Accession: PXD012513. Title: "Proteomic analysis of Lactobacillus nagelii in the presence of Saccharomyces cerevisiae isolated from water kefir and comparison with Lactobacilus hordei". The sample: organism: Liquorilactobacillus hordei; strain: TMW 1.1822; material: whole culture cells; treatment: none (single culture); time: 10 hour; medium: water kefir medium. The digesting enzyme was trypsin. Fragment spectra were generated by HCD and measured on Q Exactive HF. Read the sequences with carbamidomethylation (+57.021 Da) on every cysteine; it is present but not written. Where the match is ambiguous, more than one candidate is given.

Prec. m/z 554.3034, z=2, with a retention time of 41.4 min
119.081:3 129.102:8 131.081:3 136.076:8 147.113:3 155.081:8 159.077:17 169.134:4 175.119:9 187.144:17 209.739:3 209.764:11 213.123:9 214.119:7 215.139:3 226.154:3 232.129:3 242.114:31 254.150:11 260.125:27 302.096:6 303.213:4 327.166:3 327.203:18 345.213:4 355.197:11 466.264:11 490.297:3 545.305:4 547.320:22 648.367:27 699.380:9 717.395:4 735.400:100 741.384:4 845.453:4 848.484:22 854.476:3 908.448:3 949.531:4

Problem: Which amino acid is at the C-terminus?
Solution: The residue is arginine (R).

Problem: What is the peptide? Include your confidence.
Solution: TGTISTGTTLR (prob. 99%)

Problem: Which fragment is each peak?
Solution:
m/z 131.081: a2
m/z 159.077: b2
m/z 175.119: y1
m/z 187.144: internal TI-CO
m/z 215.139: internal TI
m/z 232.129: a3
m/z 242.114: b3-H2O
m/z 260.125: b3
m/z 355.197: b4-H2O
m/z 466.264: y9-H2O^2
m/z 490.297: y4
m/z 547.320: y5
m/z 648.367: y6
m/z 717.395: y7-H2O
m/z 735.400: y7
m/z 848.484: y8
m/z 949.531: y9